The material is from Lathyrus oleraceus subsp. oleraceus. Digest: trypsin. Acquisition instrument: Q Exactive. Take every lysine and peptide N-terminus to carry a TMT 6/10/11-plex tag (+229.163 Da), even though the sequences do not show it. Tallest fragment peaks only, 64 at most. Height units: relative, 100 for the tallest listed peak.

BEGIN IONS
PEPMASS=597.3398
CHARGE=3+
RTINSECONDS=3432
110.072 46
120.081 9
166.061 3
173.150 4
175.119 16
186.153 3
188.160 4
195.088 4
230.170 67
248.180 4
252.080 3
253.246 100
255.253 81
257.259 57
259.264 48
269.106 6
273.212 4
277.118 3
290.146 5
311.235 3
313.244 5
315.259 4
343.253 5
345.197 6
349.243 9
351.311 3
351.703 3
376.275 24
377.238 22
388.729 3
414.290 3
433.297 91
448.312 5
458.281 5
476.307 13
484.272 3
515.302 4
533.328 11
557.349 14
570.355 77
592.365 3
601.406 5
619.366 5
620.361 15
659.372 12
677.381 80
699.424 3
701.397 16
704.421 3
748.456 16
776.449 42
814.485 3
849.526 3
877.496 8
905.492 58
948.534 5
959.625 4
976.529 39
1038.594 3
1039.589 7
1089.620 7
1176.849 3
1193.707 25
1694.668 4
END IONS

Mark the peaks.
y1 +K (376.28), y2 +G (433.30), y3 +H (570.36), y4 +M (701.40), y5 +I (814.49), b1 +F (377.24), b2 +V (476.31), b3 +G (533.33), b4 +S (620.36), b5 +G (677.38), b6 +V (776.45), b7 +E (905.49), b8 +A (976.53), b9 +I (1089.62), b5-H2O (659.37), a1 (349.24), a2 (448.31), a4 (592.37), a6 (748.46), a7 (877.50), a8 (948.53), HG internal (195.09), MH internal (269.11), immonium H (110.07), immonium F (120.08), whole tag (230.17)

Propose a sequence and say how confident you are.
FVGSGVEAIMHGK
Estimated confidence: near certain

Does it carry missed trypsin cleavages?
No site was missed.

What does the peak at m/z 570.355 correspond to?
That's y3 at m/z 570.355, in other words the last 3 residues (HGK), charge 1+.